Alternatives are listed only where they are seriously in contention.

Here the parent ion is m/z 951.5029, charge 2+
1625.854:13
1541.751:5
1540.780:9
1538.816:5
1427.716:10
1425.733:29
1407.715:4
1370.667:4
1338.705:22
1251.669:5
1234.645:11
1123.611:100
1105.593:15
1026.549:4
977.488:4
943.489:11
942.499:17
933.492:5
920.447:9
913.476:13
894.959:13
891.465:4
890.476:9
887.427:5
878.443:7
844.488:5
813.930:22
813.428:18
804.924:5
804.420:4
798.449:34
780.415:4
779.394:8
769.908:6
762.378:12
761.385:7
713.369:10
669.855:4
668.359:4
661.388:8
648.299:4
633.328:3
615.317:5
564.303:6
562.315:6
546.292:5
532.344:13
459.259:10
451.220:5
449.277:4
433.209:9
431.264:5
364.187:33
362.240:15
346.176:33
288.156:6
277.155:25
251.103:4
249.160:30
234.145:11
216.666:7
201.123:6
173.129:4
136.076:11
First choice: IYSLSSQPIDHEGIKSK
Est. probability: 0.99
Other candidates: none found
Modified residues: none
Molecular formula: C84H136N22O28
Calculated monoisotopic mass: 1900.9894 Da
Explained intensity: 84%
Backbone bonds with an ion: 15 of 16
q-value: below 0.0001
Protein: Phosphofurin acidic cluster sorting protein 1 (Pacs1, Q8K212)
Position in protein: 248-264
Organism: Mus musculus
Precursor neutral mass: 1900.991 Da
Order not fixed by the main ion series: G13-I14
Interpreted peaks:
m/z 136.08: imm Y
m/z 173.13: int. SL-CO
m/z 201.12: int. SL
m/z 234.15: y2
m/z 249.16: a2
m/z 251.10: int. YS
m/z 277.16: b2
m/z 288.16: int. SLS
m/z 346.18: b3-H2O
m/z 362.24: y3
m/z 364.19: b3
m/z 451.22: int. YSLS
m/z 459.26: b4-H2O
m/z 532.34: y5
m/z 546.29: b5-H2O
m/z 562.32: y10 2+
m/z 564.30: b5
m/z 633.33: b6-H2O
m/z 661.39: y6
m/z 669.86: y12 2+
m/z 713.37: y13 2+
m/z 761.39: b7-H2O
m/z 769.91: y14 2+
m/z 779.39: b7
m/z 798.45: y7
m/z 804.42: y15-H2O 2+
m/z 804.92: y15-H2O 2+ 13C
m/z 813.43: y15 2+
m/z 813.93: y15 2+ 13C
m/z 878.44: b16 2+
m/z 894.96: y16 2+
m/z 913.48: y8
m/z 942.50: p-H2O 2+
m/z 1026.55: y9
m/z 1105.59: y10-H2O
m/z 1123.61: y10
m/z 1234.65: y11-NH3
m/z 1251.67: y11
m/z 1338.71: y12
m/z 1370.67: b12
m/z 1407.72: y13-H2O
m/z 1425.73: y13
m/z 1538.82: y14
m/z 1540.78: b14
m/z 1625.85: y15

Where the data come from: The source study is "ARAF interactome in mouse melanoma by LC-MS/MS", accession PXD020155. Sampled organism(s): Mus musculus. The sample: strain: NRAS-mutated mouse melanoma cells; material: cultured melanoma cells; medium: HAM F-12 with 10% fetal bovine serum; extract: anti-ARAF immunoprecipitation, on-bead tryptic digest. Proteolytic enzyme: trypsin. Fragmentation by HCD; spectra measured on Q Exactive HF-X.